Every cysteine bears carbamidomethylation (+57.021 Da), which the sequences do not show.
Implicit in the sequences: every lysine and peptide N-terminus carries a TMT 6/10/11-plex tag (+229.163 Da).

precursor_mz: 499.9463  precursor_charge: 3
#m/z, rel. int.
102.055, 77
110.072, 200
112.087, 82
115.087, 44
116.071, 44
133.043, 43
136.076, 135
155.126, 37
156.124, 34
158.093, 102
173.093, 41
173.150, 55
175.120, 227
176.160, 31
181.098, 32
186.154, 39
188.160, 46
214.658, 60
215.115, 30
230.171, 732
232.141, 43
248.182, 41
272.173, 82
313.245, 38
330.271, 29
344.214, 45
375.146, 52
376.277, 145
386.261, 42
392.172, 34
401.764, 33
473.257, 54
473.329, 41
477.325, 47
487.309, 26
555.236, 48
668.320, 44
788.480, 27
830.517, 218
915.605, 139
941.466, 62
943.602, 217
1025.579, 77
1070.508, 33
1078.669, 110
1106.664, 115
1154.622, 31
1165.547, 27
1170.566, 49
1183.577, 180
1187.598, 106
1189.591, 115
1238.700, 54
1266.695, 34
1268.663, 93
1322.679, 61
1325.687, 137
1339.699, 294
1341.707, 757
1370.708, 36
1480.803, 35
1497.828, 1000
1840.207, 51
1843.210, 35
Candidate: NEKLYCGR
Confidence in the match: 99%
Elemental formula: C59[13C]8H110N16[15N]2O18S; Theoretical neutral mass: 1496.8175 Da; Precursor error: -0.3 ppm; Intensity explained: 53%; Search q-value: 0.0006; Source protein: Testin (TES, Q9UGI8)
Identified fragments:
1497.828 precursor
230.171 cleaved tag
175.120 y1
830.517 b3
943.602 b4
915.605 a4
136.076 immonium Y
1106.664 b5
1078.669 a5
158.093 y1-NH3
112.087 immonium R-NH3
102.055 immonium E
1025.579 y6
473.257 b2
1238.700 a6
375.146 y3-NH3
555.236 y4
344.214 b1
668.320 y5
232.141 y2
133.043 immonium C(cam)
1266.695 b6
392.172 y3
1154.622 y7
215.115 y2-NH3

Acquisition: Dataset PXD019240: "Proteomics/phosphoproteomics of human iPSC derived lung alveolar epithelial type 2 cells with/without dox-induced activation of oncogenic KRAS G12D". Source species: Homo sapiens. Sample conditions: strain: iPSC line with NKX2-1 GFP and SFTPC tdTomato reporters; material: iPSC-derived alveolar epithelial type 2 cells; genotype: doxycycline-inducible KRAS G12D in AAVS1; extract: whole proteome; tmt mix: doxycycline vs vehicle. Protein digestion was performed with trypsin. The peptides were measured on Q Exactive HF-X. Fragment m/z values are singly charged equivalents where a charge could be assigned, and as recorded otherwise.